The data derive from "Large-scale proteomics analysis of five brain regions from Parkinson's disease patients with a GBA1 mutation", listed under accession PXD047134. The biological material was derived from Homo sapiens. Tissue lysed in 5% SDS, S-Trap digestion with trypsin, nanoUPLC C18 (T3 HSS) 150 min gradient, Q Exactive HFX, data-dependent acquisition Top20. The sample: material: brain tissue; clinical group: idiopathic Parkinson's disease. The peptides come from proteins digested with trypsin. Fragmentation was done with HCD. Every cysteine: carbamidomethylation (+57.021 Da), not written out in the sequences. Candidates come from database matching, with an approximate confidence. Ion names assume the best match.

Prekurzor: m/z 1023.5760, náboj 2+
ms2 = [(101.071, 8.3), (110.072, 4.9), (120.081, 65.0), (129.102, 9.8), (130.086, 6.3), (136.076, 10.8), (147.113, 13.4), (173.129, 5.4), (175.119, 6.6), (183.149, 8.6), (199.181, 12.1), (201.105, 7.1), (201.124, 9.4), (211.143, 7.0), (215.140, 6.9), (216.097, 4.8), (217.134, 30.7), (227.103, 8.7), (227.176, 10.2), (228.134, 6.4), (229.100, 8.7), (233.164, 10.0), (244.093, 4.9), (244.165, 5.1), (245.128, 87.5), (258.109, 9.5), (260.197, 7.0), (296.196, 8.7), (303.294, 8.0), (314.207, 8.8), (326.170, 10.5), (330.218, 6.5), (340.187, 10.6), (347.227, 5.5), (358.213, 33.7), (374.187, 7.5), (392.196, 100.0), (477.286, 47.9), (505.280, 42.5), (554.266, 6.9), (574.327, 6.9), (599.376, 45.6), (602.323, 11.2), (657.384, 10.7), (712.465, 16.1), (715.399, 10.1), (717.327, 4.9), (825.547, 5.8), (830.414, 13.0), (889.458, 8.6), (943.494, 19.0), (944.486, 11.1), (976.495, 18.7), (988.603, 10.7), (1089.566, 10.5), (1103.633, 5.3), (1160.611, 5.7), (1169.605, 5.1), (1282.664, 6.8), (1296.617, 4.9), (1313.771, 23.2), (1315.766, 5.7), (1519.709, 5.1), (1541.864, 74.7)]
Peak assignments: 120.08 (immonium F); 129.10 (y_1-H2O); 130.09 (y_1-NH3); 136.08 (immonium Y); 147.11 (y_1); 183.15 (internal-IP-CO); 201.11 (internal-PM-CO); 211.14 (internal-IP); 217.13 (a_2); 227.10 (internal-PE); 229.10 (internal-PM); 245.13 (b_2); 260.20 (y_2); 326.17 (internal-PLD); 340.19 (internal-LPE); 358.21 (internal-PFI); 374.19 (b_3-H2O); 392.20 (b_3); 477.29 (a_4); 505.28 (b_4); 554.27 (internal-PMPLD); 599.38 (y_5); 657.38 (y_11(2+)); 712.47 (y_6); 715.40 (internal-PLDYIL); 717.33 (internal-PMPLDY); 825.55 (y_7); 988.60 (y_8); 1103.63 (y_9); 1313.77 (y_11); 1541.86 (y_13)
Peptide: FPFIPMPLDYILPELLK, 0.99
Mods: none
Mass error: +3.1 ppm
Backbone bonds with an ion: 11 of 16
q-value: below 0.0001
Species: Homo sapiens
Precursor neutral mass: 2045.137 Da
Another precursor seems to contribute: LISLTDENALSGNEELTVK, 2+, precursor 1023.54. Ions: 227.18 (b_2); 314.21 (b_3); 347.23 (y_3); 889.46 (y_8); 976.50 (y_9); 1160.61 (y_11)